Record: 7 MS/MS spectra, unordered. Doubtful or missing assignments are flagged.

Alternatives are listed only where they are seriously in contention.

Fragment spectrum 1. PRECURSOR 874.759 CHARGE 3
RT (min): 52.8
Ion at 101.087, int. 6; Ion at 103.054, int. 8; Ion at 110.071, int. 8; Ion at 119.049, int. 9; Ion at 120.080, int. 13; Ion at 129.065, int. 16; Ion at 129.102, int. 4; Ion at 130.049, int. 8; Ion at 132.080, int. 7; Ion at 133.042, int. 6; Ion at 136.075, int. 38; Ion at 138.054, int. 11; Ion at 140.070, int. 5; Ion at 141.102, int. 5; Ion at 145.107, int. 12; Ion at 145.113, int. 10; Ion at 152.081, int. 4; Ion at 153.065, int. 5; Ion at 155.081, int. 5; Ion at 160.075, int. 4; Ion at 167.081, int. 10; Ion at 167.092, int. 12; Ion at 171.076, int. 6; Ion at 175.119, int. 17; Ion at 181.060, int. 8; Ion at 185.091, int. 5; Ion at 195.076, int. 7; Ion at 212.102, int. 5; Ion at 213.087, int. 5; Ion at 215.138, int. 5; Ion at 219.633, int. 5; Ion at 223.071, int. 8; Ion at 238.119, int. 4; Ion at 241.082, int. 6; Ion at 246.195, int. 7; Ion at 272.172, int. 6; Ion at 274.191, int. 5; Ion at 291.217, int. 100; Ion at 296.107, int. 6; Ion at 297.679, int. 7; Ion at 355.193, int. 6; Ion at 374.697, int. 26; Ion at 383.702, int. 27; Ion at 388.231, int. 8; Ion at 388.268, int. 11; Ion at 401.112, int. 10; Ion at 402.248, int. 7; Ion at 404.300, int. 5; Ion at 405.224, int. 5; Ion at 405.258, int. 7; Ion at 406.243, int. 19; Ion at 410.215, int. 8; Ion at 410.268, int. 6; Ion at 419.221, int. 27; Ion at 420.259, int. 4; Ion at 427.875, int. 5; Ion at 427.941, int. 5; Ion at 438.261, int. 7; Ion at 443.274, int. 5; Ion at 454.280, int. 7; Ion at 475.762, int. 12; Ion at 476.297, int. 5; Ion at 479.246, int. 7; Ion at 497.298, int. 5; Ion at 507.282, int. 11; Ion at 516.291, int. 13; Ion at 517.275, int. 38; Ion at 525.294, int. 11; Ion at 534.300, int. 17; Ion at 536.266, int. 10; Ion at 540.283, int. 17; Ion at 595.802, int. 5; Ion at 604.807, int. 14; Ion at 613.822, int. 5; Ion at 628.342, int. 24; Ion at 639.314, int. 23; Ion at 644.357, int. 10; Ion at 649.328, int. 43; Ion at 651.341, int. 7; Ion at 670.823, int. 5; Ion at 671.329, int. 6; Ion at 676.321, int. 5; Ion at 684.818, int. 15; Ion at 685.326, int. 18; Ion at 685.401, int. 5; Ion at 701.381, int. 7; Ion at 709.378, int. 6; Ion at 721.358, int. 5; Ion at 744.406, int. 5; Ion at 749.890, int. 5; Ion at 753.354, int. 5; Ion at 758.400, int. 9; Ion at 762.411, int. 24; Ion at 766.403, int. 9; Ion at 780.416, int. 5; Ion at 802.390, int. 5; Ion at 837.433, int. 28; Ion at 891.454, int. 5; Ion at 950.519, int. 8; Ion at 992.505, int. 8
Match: [iTRAQ4plex]-VH[Carbamidomethyl]SPSGALEEC[Carbamidomethyl]YVTEIDQDK[iTRAQ4plex]
Confidence: 0.75
Observed mass: 2621.255 Da
Assigned peaks:
mz,ion
291.217,y1
406.243,y2
534.300,y3
649.328,y4
762.411,y5
891.454,y6
992.505,y7
438.261,b2
219.633,b2++
525.294,b3
709.378,b5
355.193,b5++
766.403,b6
383.702,b6++
837.433,b7
419.221,b7++
950.519,b8
475.762,b8++
540.283,b9++
604.807,b10++
684.818,b11++
274.191,y1-NH3
388.231,y2-H2O
516.291,y3-H2O
517.275,y3-NH3
744.406,y5-H2O
507.282,b3-H2O
374.697,b6-H2O++
410.215,b7-H2O++
595.802,b10-H2O++
410.268,a2
497.298,a3
129.065,internal GA
167.081,internal SP-H2O
185.091,internal SP
110.071,H immonium
133.042,C(cam) immonium
136.075,Y immonium

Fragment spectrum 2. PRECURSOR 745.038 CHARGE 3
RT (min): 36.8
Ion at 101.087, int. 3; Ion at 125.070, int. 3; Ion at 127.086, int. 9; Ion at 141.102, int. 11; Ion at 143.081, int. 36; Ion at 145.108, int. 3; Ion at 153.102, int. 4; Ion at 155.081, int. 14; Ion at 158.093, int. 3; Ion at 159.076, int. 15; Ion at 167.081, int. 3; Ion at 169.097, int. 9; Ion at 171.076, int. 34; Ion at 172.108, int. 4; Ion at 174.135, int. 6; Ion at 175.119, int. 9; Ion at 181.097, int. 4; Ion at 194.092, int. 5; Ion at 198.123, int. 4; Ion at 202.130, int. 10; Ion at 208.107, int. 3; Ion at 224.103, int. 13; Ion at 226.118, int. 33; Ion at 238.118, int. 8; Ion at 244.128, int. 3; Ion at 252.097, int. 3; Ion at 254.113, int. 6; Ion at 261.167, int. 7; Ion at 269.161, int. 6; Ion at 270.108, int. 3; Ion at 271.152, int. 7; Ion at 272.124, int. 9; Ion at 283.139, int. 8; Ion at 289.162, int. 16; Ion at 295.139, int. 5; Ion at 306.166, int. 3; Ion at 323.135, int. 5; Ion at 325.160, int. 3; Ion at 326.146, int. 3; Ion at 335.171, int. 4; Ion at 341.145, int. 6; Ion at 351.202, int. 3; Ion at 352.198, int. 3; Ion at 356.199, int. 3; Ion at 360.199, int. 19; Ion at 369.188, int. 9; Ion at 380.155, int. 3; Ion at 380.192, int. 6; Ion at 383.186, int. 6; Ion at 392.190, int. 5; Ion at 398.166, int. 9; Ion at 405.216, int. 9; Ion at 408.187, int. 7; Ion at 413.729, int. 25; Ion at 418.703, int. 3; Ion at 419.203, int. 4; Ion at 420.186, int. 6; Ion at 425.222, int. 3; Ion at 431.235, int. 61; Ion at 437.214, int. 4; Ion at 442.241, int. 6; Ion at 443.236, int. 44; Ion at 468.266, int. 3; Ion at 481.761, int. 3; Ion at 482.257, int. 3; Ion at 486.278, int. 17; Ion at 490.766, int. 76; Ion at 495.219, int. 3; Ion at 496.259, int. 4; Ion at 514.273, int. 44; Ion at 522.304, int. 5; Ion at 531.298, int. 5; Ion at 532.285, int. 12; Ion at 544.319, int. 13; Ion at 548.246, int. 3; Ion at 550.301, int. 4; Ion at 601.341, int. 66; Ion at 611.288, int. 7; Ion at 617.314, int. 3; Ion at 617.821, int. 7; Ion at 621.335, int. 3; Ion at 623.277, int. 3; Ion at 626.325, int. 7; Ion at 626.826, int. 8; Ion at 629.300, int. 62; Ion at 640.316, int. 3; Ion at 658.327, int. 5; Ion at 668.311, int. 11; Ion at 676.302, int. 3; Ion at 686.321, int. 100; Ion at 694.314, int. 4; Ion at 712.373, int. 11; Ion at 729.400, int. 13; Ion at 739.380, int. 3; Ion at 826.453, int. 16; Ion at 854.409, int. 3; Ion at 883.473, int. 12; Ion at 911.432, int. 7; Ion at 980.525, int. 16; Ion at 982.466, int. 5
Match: [iTRAQ4plex]-GSPGADGPAGAP[Oxidation]GTPGPQGIAGQR
Confidence: 0.70
Observed mass: 2232.092 Da
Assigned peaks:
mz,ion
175.119,y1
360.199,y3
431.235,y4
544.319,y5
601.341,y6
729.400,y7
826.453,y8
413.729,y8++
883.473,y9
442.241,y9++
980.525,y10
490.766,y10++
626.325,y13++
202.130,b1
289.162,b2
443.236,b4
514.273,b5
629.300,b6
686.321,b7
854.409,b9
911.432,b10
982.466,b11
158.093,y1-NH3
712.373,y7-NH3
405.216,y8-NH3++
482.257,y10-NH3++
532.285,y11-H2O++
617.314,y13-H2O++
271.152,b2-H2O
425.222,b4-H2O
496.259,b5-H2O
611.288,b6-H2O
668.311,b7-H2O
174.135,a1
261.167,a2
486.278,a5
658.327,a7
127.086,internal PG-CO
141.102,internal PA-CO
143.081,internal P[Oxidation]G-CO
155.081,internal PG
159.076,internal GT
169.097,internal PA
171.076,internal P[Oxidation]G
198.123,internal PQ-CO
226.118,internal PQ
254.113,internal P[Oxidation]GT-H2O
270.108,internal DGP
272.124,internal P[Oxidation]GT
283.139,internal GPQ
341.145,internal PGAD
380.192,internal PGPQ
398.166,internal PGADG
437.214,internal PGPQG
495.219,internal PGADGP
550.301,internal PGPQGI
145.108,cleaved tag
626.826,y13++ isotope

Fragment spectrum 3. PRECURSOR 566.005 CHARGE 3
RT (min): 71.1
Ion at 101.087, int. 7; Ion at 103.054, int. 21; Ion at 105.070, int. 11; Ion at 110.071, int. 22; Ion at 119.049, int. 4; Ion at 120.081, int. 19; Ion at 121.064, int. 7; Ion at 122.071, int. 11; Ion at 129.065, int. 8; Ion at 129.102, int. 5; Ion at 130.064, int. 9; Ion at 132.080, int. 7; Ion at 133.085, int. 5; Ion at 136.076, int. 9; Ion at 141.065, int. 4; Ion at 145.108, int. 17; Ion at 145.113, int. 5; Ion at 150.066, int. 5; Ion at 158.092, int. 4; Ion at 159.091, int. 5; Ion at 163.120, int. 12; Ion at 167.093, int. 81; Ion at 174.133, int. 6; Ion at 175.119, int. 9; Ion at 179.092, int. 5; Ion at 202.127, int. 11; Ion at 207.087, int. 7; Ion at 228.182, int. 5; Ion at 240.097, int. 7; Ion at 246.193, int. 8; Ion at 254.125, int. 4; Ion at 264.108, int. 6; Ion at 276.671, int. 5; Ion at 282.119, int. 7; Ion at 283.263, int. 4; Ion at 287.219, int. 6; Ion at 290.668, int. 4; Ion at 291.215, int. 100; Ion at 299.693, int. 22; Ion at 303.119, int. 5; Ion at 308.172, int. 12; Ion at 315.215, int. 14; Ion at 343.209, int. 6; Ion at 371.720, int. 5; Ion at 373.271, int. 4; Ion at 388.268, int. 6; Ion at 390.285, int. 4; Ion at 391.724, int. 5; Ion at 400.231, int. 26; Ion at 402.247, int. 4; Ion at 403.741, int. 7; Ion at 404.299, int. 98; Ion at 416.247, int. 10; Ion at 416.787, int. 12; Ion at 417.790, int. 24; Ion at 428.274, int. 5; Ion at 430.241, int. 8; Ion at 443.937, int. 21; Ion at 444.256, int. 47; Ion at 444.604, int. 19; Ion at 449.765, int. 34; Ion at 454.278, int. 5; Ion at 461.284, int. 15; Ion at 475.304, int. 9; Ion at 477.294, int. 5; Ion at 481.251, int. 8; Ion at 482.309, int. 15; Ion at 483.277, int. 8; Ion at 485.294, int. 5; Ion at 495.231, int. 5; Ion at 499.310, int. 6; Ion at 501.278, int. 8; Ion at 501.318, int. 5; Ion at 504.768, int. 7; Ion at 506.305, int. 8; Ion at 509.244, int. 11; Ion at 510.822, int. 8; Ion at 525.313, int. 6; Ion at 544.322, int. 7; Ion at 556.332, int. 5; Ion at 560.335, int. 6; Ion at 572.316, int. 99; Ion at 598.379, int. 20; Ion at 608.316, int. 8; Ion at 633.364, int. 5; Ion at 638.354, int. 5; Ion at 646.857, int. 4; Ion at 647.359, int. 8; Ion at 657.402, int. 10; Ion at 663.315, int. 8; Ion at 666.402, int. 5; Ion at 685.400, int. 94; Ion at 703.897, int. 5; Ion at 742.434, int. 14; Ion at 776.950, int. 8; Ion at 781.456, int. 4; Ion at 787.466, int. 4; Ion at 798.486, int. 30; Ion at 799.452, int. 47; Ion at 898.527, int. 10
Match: [iTRAQ4plex]-GLEQLLVGGSH[Carbamidomethyl]LK[iTRAQ4plex]
Confidence: 0.90
Calculated mass: 1694.9923 Da
Protein: Collagen alpha-1(VI) chain (COL6A1, P12109)
Observed mass: 1694.993 Da
Assigned peaks:
mz,ion
291.215,y1
404.299,y2
598.379,y3
299.693,y3++
343.209,y4++
742.434,y5
371.720,y5++
799.452,y6
400.231,y6++
898.527,y7
449.765,y7++
506.305,y8++
315.215,b2
444.256,b3
572.316,b4
685.400,b5
798.486,b6
646.857,b11++
781.456,b6-NH3
174.133,a1
287.219,a2
544.322,a4
657.402,a5
560.335,precursor-NH3+++
254.125,internal SH[Carbamidomethyl]-CO
264.108,internal SH[Carbamidomethyl]-H2O
282.119,internal SH[Carbamidomethyl]
308.172,internal H[Carbamidomethyl]L
110.071,H immonium
145.108,cleaved tag

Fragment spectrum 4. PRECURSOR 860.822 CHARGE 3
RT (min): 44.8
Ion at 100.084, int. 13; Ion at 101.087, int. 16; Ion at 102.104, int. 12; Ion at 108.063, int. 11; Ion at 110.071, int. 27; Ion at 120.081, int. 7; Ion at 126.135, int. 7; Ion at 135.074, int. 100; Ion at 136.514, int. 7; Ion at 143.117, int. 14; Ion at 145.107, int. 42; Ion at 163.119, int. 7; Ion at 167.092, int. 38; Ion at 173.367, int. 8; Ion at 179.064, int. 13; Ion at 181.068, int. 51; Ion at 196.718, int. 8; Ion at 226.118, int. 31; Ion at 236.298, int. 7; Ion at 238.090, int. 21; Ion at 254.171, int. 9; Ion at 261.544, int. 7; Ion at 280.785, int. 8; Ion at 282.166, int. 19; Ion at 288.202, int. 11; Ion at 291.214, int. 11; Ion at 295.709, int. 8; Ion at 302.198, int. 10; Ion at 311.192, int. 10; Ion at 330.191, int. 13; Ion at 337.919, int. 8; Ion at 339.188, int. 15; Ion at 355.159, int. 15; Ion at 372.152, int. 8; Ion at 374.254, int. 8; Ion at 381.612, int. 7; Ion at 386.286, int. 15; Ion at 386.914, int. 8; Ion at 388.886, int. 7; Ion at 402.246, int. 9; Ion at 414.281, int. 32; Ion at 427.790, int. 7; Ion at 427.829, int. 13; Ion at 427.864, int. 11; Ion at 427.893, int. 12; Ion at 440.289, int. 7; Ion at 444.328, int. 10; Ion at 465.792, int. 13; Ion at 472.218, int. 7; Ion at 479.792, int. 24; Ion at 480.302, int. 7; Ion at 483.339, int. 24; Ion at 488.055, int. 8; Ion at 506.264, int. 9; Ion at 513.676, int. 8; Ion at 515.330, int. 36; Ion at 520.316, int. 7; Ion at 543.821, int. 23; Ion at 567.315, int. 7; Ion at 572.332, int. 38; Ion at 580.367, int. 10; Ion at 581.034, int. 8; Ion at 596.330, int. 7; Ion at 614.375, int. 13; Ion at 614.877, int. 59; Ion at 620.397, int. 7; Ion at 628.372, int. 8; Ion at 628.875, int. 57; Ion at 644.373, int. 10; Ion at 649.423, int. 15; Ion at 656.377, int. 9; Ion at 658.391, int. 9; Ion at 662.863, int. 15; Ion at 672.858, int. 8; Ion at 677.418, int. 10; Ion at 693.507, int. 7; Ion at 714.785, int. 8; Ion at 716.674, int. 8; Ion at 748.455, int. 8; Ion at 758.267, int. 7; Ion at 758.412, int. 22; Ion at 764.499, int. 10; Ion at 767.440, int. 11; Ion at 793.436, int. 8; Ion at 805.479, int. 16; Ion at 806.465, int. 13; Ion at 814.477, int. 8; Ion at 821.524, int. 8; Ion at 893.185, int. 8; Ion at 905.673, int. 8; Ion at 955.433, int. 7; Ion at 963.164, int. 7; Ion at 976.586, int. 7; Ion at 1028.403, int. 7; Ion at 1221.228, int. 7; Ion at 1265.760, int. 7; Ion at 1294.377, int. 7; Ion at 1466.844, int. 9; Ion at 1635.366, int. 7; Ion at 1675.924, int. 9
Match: [iTRAQ4plex]-HPIK[iTRAQ4plex]H[Carbamidomethyl]QGLPQEVLNENLLR
Confidence: 0.40
Close rivals: [iTRAQ4plex]-H[Carbamidomethyl]PIK[iTRAQ4plex]HQGLPQEVLNENLLR (0.35)
Observed mass: 2579.444 Da
Assigned peaks (best match):
mz,ion
288.202,y2
515.330,y4
644.373,y5
758.412,y6
662.863,y11++
282.166,b1
764.499,b4
479.792,b5++
543.821,b6++
572.332,b7++
628.875,b8++
254.171,a1
355.159,internal PQE
483.339,internal PIK[iTRAQ4plex]
567.315,internal PQEVL
580.367,internal IK[iTRAQ4plex]H[Carbamidomethyl]
677.418,internal PIK[iTRAQ4plex]H[Carbamidomethyl]
805.479,internal PIK[iTRAQ4plex]H[Carbamidomethyl]Q
110.071,H immonium

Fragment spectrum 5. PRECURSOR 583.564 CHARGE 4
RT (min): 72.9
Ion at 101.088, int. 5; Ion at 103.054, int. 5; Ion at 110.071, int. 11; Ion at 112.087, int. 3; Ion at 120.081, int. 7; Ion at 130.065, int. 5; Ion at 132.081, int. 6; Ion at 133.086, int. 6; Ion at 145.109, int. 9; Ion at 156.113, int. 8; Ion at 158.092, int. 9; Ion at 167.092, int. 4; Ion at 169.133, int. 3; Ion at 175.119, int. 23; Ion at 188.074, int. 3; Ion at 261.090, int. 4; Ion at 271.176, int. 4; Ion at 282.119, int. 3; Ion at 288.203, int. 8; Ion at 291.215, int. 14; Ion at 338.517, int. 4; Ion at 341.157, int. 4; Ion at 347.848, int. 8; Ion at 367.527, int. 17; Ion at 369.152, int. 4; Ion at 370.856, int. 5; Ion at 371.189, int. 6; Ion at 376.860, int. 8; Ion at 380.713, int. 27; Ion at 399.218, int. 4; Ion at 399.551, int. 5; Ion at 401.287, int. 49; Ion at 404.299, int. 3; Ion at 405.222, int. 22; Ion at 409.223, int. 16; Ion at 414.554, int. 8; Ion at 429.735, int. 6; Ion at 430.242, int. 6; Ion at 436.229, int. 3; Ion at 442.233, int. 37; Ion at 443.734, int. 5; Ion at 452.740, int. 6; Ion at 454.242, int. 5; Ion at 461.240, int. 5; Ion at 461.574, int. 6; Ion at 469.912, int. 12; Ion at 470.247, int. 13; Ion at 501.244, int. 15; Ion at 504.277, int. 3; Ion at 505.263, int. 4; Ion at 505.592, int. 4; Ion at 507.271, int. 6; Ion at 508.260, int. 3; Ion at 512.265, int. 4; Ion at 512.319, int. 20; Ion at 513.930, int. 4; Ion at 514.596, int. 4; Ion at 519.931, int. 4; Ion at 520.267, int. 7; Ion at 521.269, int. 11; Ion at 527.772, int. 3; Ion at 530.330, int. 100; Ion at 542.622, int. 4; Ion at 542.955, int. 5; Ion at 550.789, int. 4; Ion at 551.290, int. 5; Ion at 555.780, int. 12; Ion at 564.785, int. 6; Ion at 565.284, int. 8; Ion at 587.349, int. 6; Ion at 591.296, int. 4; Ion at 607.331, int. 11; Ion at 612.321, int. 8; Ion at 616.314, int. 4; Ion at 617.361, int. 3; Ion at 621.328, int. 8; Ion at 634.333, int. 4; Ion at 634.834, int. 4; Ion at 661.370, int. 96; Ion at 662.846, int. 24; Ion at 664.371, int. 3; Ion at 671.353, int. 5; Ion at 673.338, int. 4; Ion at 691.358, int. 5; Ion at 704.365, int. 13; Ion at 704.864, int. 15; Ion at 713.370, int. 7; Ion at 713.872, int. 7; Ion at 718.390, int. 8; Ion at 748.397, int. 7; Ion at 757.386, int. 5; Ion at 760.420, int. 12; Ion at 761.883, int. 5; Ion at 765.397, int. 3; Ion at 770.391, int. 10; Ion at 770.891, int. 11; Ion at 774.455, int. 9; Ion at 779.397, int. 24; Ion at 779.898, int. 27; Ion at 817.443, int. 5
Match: [iTRAQ4plex]-NNK[iTRAQ4plex]DSH[Carbamidomethyl]SLTTNIMEILR
Confidence: 0.50
Close rivals: [iTRAQ4plex]-NNK[iTRAQ4plex]D[Carbamidomethyl]SHSLTTNIMEILR (0.20)
Observed mass: 2330.227 Da
Assigned peaks (best match):
mz,ion
175.119,y1
288.203,y2
401.287,y3
530.330,y4
661.370,y5
774.455,y6
760.420,b4
380.713,b4++
521.269,b6++
347.848,b6+++
564.785,b7++
376.860,b7+++
621.328,b8++
414.554,b8+++
779.397,b11++
519.931,b11+++
158.092,y1-NH3
271.176,y2-NH3
512.319,y4-H2O
512.265,b6-H2O++
555.780,b7-H2O++
612.321,b8-H2O++
662.846,b9-H2O++
713.370,b10-H2O++
770.391,b11-H2O++
261.090,internal ME
282.119,internal SH[Carbamidomethyl]
369.152,internal SH[Carbamidomethyl]S
110.071,H immonium
112.087,R-NH3 immonium
145.109,cleaved tag
520.267,b11+++ isotope
565.284,b7++ isotope
713.872,b10-H2O++ isotope
770.891,b11-H2O++ isotope
779.898,b11++ isotope

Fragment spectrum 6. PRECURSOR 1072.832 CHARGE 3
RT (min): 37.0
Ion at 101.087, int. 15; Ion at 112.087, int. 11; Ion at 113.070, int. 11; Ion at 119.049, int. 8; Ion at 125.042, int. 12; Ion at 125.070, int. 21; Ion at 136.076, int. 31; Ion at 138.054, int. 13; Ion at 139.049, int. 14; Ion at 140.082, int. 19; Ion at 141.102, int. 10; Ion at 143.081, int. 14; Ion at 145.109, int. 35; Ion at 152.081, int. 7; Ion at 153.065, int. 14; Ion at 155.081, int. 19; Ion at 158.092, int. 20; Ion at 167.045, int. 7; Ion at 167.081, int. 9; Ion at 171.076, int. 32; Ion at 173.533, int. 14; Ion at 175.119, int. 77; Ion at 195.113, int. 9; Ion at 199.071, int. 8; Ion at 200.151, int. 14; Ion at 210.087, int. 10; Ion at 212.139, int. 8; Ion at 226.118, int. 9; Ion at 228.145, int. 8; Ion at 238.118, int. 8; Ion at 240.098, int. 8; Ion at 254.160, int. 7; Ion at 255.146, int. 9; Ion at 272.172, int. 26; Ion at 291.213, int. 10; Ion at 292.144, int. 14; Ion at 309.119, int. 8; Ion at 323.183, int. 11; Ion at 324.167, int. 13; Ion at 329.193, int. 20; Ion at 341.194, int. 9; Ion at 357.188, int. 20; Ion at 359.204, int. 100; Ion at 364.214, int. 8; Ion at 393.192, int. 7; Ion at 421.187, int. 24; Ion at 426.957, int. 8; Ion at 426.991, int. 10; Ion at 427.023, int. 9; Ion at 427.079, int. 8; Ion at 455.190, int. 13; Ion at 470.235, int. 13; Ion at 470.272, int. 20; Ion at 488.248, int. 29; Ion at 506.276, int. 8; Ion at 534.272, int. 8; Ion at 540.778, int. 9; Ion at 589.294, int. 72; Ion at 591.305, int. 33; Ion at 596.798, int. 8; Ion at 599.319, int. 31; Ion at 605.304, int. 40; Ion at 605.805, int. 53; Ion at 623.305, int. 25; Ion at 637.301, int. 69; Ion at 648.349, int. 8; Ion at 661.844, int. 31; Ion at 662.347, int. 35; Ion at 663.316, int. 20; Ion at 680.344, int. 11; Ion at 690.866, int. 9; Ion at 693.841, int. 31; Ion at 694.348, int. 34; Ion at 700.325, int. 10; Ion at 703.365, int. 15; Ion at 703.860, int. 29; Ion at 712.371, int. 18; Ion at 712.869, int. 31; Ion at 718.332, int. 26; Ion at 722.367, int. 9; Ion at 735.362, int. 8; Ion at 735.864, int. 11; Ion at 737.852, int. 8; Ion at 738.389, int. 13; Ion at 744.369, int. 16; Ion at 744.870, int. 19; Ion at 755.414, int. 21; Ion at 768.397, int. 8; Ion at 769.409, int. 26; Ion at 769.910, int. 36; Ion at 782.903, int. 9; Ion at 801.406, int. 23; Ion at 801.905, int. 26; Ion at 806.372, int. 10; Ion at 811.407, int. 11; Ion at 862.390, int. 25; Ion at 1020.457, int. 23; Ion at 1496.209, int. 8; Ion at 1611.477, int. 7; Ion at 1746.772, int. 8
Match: [iTRAQ4plex]-M[Oxidation]ELERPGGNEITRGGSTSYGTGSETESPR with an M+1 precursor
Confidence: 0.85
Calculated mass: 3214.4918 Da
Protein: Fibrinogen alpha chain (FGA, P02671)
Observed mass: 3215.474 Da (M+1 peak)
Assigned peaks:
mz,ion
175.119,y1
272.172,y2
359.204,y3
488.248,y4
589.294,y5
718.332,y6
862.390,y8
1020.457,y10
292.144,b1
421.187,b2
534.272,b3
663.316,b4
637.301,b10++
693.841,b11++
744.369,b12++
158.092,y1-NH3
254.160,y2-H2O
255.146,y2-NH3
341.194,y3-H2O
470.235,y4-H2O
700.325,y6-H2O
357.188,b2-CH4SO
470.272,b3-CH4SO
599.319,b4-CH4SO
755.414,b5-CH4SO
801.406,b5-H2O
735.362,b12-H2O++
735.864,b12-NH3++
393.192,a2
506.276,a3
455.190,internal PGGNE
112.087,R-NH3 immonium
136.076,Y immonium
145.109,cleaved tag
694.348,b11++ isotope
744.870,b12++ isotope

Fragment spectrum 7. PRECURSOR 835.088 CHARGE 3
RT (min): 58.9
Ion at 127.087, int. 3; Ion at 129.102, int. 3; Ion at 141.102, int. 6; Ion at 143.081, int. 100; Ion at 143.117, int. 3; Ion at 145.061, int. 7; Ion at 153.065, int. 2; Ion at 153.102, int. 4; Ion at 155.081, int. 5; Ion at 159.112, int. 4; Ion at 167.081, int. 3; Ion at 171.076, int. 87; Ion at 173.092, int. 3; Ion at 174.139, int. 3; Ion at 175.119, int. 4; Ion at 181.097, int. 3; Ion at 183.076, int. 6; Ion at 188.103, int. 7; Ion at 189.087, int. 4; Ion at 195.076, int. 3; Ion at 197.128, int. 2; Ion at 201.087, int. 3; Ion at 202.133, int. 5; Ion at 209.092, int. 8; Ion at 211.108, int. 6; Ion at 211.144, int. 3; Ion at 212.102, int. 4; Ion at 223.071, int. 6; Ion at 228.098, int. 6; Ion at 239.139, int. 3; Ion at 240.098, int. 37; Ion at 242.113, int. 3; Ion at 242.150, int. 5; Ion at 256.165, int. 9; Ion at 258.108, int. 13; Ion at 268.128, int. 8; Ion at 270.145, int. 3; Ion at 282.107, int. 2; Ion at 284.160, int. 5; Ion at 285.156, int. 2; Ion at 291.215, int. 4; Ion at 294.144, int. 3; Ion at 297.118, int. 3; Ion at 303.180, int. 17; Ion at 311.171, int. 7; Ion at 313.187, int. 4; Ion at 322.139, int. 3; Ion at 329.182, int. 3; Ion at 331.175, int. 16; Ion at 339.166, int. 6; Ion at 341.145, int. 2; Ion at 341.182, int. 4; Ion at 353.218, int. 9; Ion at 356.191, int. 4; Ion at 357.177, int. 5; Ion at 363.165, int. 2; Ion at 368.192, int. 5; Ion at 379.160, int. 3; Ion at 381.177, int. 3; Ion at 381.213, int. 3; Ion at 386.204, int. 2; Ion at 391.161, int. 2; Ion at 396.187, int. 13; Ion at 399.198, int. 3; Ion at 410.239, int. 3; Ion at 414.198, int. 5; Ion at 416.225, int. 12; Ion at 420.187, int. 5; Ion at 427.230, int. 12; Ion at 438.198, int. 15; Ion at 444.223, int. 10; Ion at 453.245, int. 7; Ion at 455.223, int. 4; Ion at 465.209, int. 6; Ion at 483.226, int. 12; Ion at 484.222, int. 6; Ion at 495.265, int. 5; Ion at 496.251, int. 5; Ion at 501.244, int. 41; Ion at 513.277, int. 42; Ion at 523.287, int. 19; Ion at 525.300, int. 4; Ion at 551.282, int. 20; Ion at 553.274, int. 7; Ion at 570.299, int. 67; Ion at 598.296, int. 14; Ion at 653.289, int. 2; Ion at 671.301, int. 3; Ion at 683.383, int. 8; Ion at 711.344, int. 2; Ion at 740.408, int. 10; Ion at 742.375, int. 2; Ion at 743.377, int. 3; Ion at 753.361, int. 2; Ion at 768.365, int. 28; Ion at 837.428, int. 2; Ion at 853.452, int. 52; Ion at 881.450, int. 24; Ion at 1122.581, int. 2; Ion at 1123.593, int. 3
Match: [iTRAQ4plex]-GEP[Oxidation]GPP[Oxidation]GLP[Oxidation]GSVGSP[Oxidation]GVP[Oxidation]GIGPP[Oxidation]GAR
Confidence: 0.75
Observed mass: 2502.242 Da
Assigned peaks:
mz,ion
175.119,y1
303.180,y3
416.225,y4
513.277,y5
570.299,y6
683.383,y7
740.408,y8
853.452,y9
427.230,y9++
1122.581,y12
202.133,b1
331.175,b2
444.223,b3
501.244,b4
598.296,b5
711.344,b6
768.365,b7
881.450,b8
399.198,y4-NH3
496.251,y5-NH3
553.274,y6-NH3
174.139,a1
127.087,internal GP-CO
143.081,internal P[Oxidation]G-CO
145.061,internal GS
155.081,internal GP
171.076,internal P[Oxidation]G
173.092,internal SP[Oxidation]-CO
183.076,internal SP[Oxidation]-H2O
201.087,internal SP[Oxidation]
211.108,internal PP[Oxidation]
240.098,internal P[Oxidation]GS-H2O
242.113,internal P[Oxidation]GA
258.108,internal P[Oxidation]GS
268.128,internal P[Oxidation]GP
270.145,internal P[Oxidation]GV
284.160,internal P[Oxidation]GL
339.166,internal PP[Oxidation]GA
341.182,internal GLP[Oxidation]G
357.177,internal P[Oxidation]GSV
381.177,internal P[Oxidation]GPP[Oxidation]
381.213,internal PP[Oxidation]GL
414.198,internal P[Oxidation]GSVG
438.198,internal P[Oxidation]GPP[Oxidation]G
551.282,internal P[Oxidation]GPP[Oxidation]GL

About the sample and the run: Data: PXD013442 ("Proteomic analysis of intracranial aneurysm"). Organism(s): Homo sapiens. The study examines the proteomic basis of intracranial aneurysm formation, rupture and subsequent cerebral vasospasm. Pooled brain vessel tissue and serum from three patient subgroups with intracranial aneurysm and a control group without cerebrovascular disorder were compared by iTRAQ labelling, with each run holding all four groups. Experimental condition: material: brain vessel tissue; groups in itraq mix: control and three intracranial aneurysm subgroups (pooled). Digestion protease: trypsin. Spectra were recorded on LTQ Orbitrap using HCD fragmentation.